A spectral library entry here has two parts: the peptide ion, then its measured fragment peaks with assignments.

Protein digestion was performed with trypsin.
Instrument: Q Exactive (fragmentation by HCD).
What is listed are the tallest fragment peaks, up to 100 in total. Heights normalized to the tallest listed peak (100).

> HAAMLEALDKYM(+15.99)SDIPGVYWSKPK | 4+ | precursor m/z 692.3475
191.081 (10);
198.123 (6) internal SK-H2O;
201.123 (13);
209.103 (93) b2;
211.144 (38) internal IP;
213.159 (6);
216.134 (35) internal SK;
226.118 (7);
226.155 (39) y2-H2O;
230.081 (9);
235.074 (6) internal M(+15.99)S;
235.119 (6);
243.134 (7) internal LE;
244.129 (6) internal DK;
244.165 (68) y2;
254.149 (45) internal PGV;
262.085 (14);
262.129 (27) b3-H2O;
274.118 (8) internal WS;
280.140 (36) b3;
311.105 (11) internal YM(+15.99);
320.160 (7) internal GVY;
322.155 (16) internal YW-CO;
324.227 (7);
350.101 (10) internal M(+15.99)SD;
350.149 (23) internal YW;
358.212 (6);
372.260 (18) y3;
383.185 (7) a4;
389.218 (17);
402.215 (12) internal WSK;
404.720 (11) y6 2+;
411.180 (50) b4;
417.213 (19) internal PGVY;
437.181 (12) internal YWS;
459.292 (54) y4;
496.269 (8) a5;
501.277 (24);
513.164 (12) internal YM(+15.99)SD;
524.264 (50) b5;
531.292 (100) y9 2+;
562.231 (7);
575.297 (14);
598.253 (6);
603.292 (13) internal PGVYW;
603.341 (37);
622.310 (11) b11 2+;
641.258 (11);
645.371 (71) y5;
653.306 (57) b6;
655.361 (11);
659.381 (10);
664.333 (7);
690.323 (11) internal PGVYWS;
695.828 (10) b12 2+;
724.340 (54) b7;
738.279 (8);
738.391 (12);
745.365 (7);
754.342 (8);
756.286 (23);
760.418 (14);
764.857 (18);
765.359 (19);
772.468 (8);
787.853 (11) b14-H2O 2+;
796.857 (82) b14 2+;
802.386 (9);
803.936 (30);
808.434 (82) y6;
818.418 (35);
821.399 (6);
837.428 (31) b8;
839.399 (17);
852.439 (8);
853.401 (19) b15 2+;
869.368 (21);
873.894 (7);
877.470 (52);
900.523 (13);
907.504 (13) y7;
917.411 (7);
923.488 (7);
930.433 (7) b17 2+;
934.013 (13);
940.406 (13);
952.455 (31) b9;
964.524 (48) y8;
969.478 (7);
971.562 (20);
1061.577 (86) y9;
1069.447 (8);
1081.555 (6);
1108.623 (6);
1118.594 (6);
1173.570 (20);
1182.531 (7);
1194.496 (6);
1205.674 (38);
1384.610 (10)
Conf.: 0.99

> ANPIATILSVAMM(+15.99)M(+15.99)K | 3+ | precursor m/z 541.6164
120.081 (36);
129.102 (24) y1-H2O;
130.086 (7) y1-NH3;
136.076 (21);
141.066 (60);
143.118 (14);
147.113 (16) y1;
152.034 (14);
158.092 (14) a2;
159.113 (40);
169.061 (51) b2-NH3;
171.112 (13);
173.128 (7);
175.119 (10);
183.113 (7);
183.149 (100);
185.165 (10);
186.087 (80) b2;
187.108 (22);
187.144 (11);
189.123 (16);
197.128 (8);
199.180 (8);
201.123 (8);
211.144 (55);
215.139 (15);
230.150 (12) y2-CH4SO;
243.134 (9);
258.144 (11) internal SVA;
268.165 (22) internal IAT-H2O;
279.083 (7);
282.181 (47) internal PIA;
283.140 (9) b3;
285.185 (8);
286.176 (8) internal IAT;
290.008 (28);
294.147 (31) y2;
313.187 (14);
339.202 (7);
339.713 (14);
348.718 (7);
350.120 (11) internal AMM(+15.99);
351.202 (7);
354.112 (17);
365.218 (62);
368.229 (9) a4;
377.185 (38) y3-CH4SO;
379.196 (9) b4-NH3;
383.229 (48) internal PIAT;
396.223 (22) b4;
398.101 (14);
410.065 (13);
412.081 (16);
441.183 (28) y3;
442.091 (12);
444.226 (19);
450.234 (9) b5-NH3;
450.307 (7);
460.102 (16);
467.261 (8) b5;
468.318 (10);
478.303 (37);
496.312 (18) internal PIATI;
508.225 (47) y4-CH4SO;
515.265 (27);
533.272 (14);
547.322 (9);
550.298 (25) b6-H2O;
551.284 (10) b6-NH3;
555.312 (7);
565.333 (11);
568.309 (17) b6;
572.224 (47) y4;
579.262 (73) y5-CH4SO;
581.260 (9);
591.387 (6);
592.346 (9);
609.398 (12) internal PIATIL;
614.332 (10);
627.336 (8);
643.260 (88) y5;
645.258 (21);
646.355 (12);
663.383 (21) b7-H2O;
678.330 (25) y6-CH4SO;
678.414 (13);
681.390 (9) b7;
684.356 (14);
701.365 (26);
726.401 (8);
742.327 (16) y6;
765.362 (52) y7-CH4SO;
767.360 (8);
797.438 (11);
814.449 (7);
829.361 (40) y7;
878.450 (14) y8-CH4SO;
943.448 (9);
1099.618 (8);
1163.619 (9) y11-CH4SO
Conf.: 0.95

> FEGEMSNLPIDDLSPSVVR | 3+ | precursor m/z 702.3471
147.113 (9);
157.097 (3) internal SP-CO;
159.091 (3);
167.082 (3) internal SP-H2O;
171.113 (3);
173.129 (2) internal LS-CO;
175.119 (20) y1;
183.149 (34) internal LP-CO;
185.092 (8) internal SP;
185.165 (12);
186.124 (3);
187.071 (9) internal EG;
187.144 (6);
199.181 (6);
200.139 (7) internal NL-CO;
201.123 (12) internal LS;
202.082 (2) internal SN;
211.144 (17) internal LP;
212.103 (3);
213.087 (17);
213.160 (5);
215.139 (5);
216.098 (3);
226.118 (3);
227.175 (2);
228.134 (3) internal NL;
229.118 (9) internal ID;
231.061 (3) internal DD;
244.093 (11);
249.123 (15) a2;
257.161 (2) y2-NH3;
258.107 (3);
266.150 (3) internal PSV-H2O;
270.182 (2);
274.187 (7) y2;
277.118 (14) b2;
279.173 (19) y5 2+;
284.160 (3) internal PSV;
289.187 (3);
298.103 (3) internal EGE-H2O;
314.135 (15);
315.166 (3) internal SNL;
316.114 (7) internal EGE;
326.171 (22) internal PID;
333.122 (3) internal MSN;
334.139 (3) b3;
344.145 (3) internal IDD;
353.181 (3);
356.230 (2) y3-NH3;
359.120 (3);
373.255 (6) y3;
418.211 (2);
431.176 (2) internal DDLS;
439.256 (3) internal LPID;
441.198 (38) internal PIDD;
454.695 (3);
460.288 (12) y4;
463.183 (7) b4;
481.273 (2);
533.311 (2);
540.314 (7) y5-NH3;
554.279 (4) internal PIDDL;
557.340 (100) y5;
590.825 (6);
594.221 (3) b5;
595.821 (3);
599.328 (13) y11 2+;
641.312 (3) internal PIDDLS;
644.373 (82) y6;
667.366 (3);
704.442 (2);
743.307 (3);
757.456 (26) y7;
760.264 (3);
761.421 (7);
762.313 (2);
777.286 (6) b7-H2O;
778.272 (3) b7-NH3;
795.297 (10) b7;
872.484 (27) y8;
873.343 (2);
876.501 (7);
877.504 (15);
880.391 (2) a8;
890.366 (6) b8-H2O;
891.354 (11) b8-NH3;
908.381 (18) b8;
934.432 (2);
969.498 (3) y9-H2O;
970.496 (3) y9-H2O 13C;
977.549 (2);
978.549 (7);
987.511 (43) y9;
1100.599 (13) y10;
1179.639 (6) y11-H2O;
1190.637 (9);
1197.649 (26) y11;
1348.591 (2);
2004.499 (3);
2164.376 (2)
Conf.: 0.99

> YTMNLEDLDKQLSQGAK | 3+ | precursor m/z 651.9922
136.076 (100) immonium Y;
147.113 (11) y1;
157.097 (9);
169.133 (2);
175.086 (4);
175.119 (2);
183.113 (3);
192.102 (70);
197.128 (3);
199.107 (4);
199.180 (3);
200.139 (15) y2-H2O;
201.069 (4);
201.123 (5) y2-NH3;
202.086 (9);
205.100 (10) internal TM-CO;
215.085 (3) internal TM-H2O;
215.139 (4) internal LE-CO;
218.149 (6) y2;
219.113 (3);
226.118 (4);
227.102 (10);
227.175 (2);
228.134 (10) internal NL;
229.064 (3);
229.118 (3) internal DL;
230.081 (6);
233.095 (7) internal TM;
237.123 (52) a2;
243.134 (4) internal LE;
244.129 (3) internal DK;
245.077 (2) internal ED;
246.090 (26) internal MN;
247.107 (16) b2-H2O;
265.118 (22) b2;
275.171 (17) y3;
314.153 (2);
329.128 (2) internal TMN-H2O;
340.150 (2) internal LED-H2O;
347.138 (7) internal TMN;
357.123 (3);
357.178 (4) internal NLE;
358.160 (7) internal LED;
359.175 (7) internal MNL;
378.148 (3) b3-H2O;
385.219 (3) y4-H2O;
386.203 (4) y4-NH3;
390.165 (11);
403.229 (7) y4;
430.252 (5) y8 2+;
443.197 (3);
455.176 (3);
460.223 (2) internal TMNL;
461.239 (3);
472.204 (4) internal NLED;
485.272 (2) internal LDKQ;
487.765 (2) y9 2+;
488.217 (2) internal MNLE;
489.234 (3);
490.262 (26) y5;
535.300 (2) y10-H2O 2+;
544.308 (6) y10 2+;
601.822 (8) y11 2+;
603.244 (3);
603.345 (18) y6;
608.306 (2);
657.337 (6) y12-H2O 2+;
666.343 (12) y12 2+;
713.392 (4) y7-H2O;
714.378 (10) y7-NH3;
722.885 (17) y13 2+;
726.343 (3);
727.345 (3);
731.403 (16) y7;
768.426 (3);
771.393 (9) y14-NH3 2+;
779.906 (22) y14 2+;
785.892 (2);
822.386 (4);
828.419 (2);
836.916 (4) y15-NH3 2+;
845.426 (26) y15 2+;
859.497 (15) y8;
867.491 (3);
887.444 (3) y16-NH3 2+;
895.951 (15) y16 2+;
900.945 (2);
901.447 (3);
956.516 (2) y9-H2O;
974.526 (16) y9;
980.578 (2);
1087.508 (2);
1087.611 (9) y10;
1185.616 (3) y11-NH3;
1202.637 (16) y11;
1206.670 (9);
1313.666 (4) y12-H2O;
1331.679 (14) y12;
1444.763 (4) y13;
1445.766 (4) y13 13C
Conf.: 0.99

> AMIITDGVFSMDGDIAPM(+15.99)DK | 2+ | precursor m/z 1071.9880
147.112 (6) y1;
169.133 (4);
175.090 (20) a2;
175.119 (4);
183.149 (6);
185.128 (5) internal IA;
198.087 (8);
199.180 (9) internal II-CO;
202.053 (7);
203.084 (60) b2;
211.144 (7);
215.139 (8) internal IT;
216.097 (4);
217.081 (4) internal TD;
219.079 (20) internal SM;
226.118 (9);
227.102 (5);
227.175 (8) internal II;
228.134 (4);
243.133 (4);
244.093 (4);
244.129 (8) y2-H2O;
245.095 (11) internal PM(+15.99);
260.196 (7);
262.139 (13) y2;
268.165 (4);
271.147 (8);
272.124 (6) internal DGV;
274.103 (7) internal TDG;
296.124 (5);
310.212 (4) internal IIT-H2O;
312.155 (6) internal ITD-H2O;
316.168 (53) b3;
327.166 (4);
328.221 (4) internal IIT;
330.164 (4) internal ITD;
332.163 (13);
345.177 (11) y3-CH4SO;
355.161 (4);
355.196 (4);
360.122 (7) internal PM(+15.99)D;
373.171 (6) internal TDGV;
387.187 (6) internal ITDG;
399.205 (4);
400.218 (5);
401.257 (4) a4;
409.174 (6) y3;
417.216 (5);
424.218 (5);
429.252 (8) b4;
442.229 (48) y4-CH4SO;
453.246 (5);
470.333 (24);
471.257 (6);
488.217 (9) y4-H2O;
490.232 (20);
506.227 (100) y4;
513.266 (17) y5-CH4SO;
518.224 (5);
561.269 (9);
566.331 (3);
575.247 (4);
577.264 (32) y5;
589.261 (6);
626.351 (7) y6-CH4SO;
653.223 (5);
688.334 (5);
690.349 (9) y6;
702.347 (6) b7;
793.454 (4);
798.399 (7) y8-CH4SO;
801.413 (4) b8;
846.401 (4);
862.395 (12) y8;
913.426 (4) y9-CH4SO;
977.423 (8) y9;
987.549 (12);
1040.017 (6);
1044.466 (4) y10-CH4SO;
1058.584 (5);
1108.459 (7) y10;
1131.493 (11) y11-CH4SO;
1173.614 (8);
1195.492 (14) y11;
1233.649 (10);
1234.651 (15);
1278.565 (15) y12-CH4SO;
1317.688 (5);
1342.564 (22) y12;
1434.656 (7) y14-CH4SO;
1460.756 (4);
1461.774 (5);
1498.653 (7) y14;
1549.678 (4) y15-CH4SO;
1613.670 (4) y15;
1631.833 (4);
1632.847 (13);
1650.730 (8) y16-CH4SO;
1697.868 (4);
1714.728 (7) y16
Conf.: 0.99